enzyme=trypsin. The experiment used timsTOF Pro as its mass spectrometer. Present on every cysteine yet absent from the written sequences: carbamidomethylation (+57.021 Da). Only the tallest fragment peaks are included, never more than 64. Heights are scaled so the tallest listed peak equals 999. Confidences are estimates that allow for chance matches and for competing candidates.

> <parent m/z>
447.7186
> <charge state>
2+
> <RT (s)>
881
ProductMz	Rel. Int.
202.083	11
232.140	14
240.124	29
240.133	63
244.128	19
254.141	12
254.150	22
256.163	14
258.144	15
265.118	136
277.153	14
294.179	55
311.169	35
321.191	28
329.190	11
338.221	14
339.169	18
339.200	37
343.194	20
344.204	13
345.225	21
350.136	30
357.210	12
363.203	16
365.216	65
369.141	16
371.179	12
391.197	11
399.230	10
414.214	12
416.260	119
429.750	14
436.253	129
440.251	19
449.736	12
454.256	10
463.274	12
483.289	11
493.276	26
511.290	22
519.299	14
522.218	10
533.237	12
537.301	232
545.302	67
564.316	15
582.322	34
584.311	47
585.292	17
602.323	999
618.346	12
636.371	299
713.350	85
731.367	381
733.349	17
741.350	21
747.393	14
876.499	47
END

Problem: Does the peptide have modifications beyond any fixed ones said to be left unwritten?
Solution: No, none.

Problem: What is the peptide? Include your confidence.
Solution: YEGEALGR
P(correct): 0.99

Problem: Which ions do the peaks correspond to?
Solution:
y2	232.140
y3	345.225
y4	416.260
y5	545.302
y6	602.323
y7	731.367
b3	350.136
y4-NH3	399.230
y6-H2O	584.311
y6-NH3	585.292
y7-H2O	713.350
a2	265.118
Looks chimeric with: EKVTAAFK, 2+, precursor 447.26. Ions: b2 258.144, y2 294.179, b3 357.210, y3 365.216, y4 436.253, y5 537.301, y6 636.371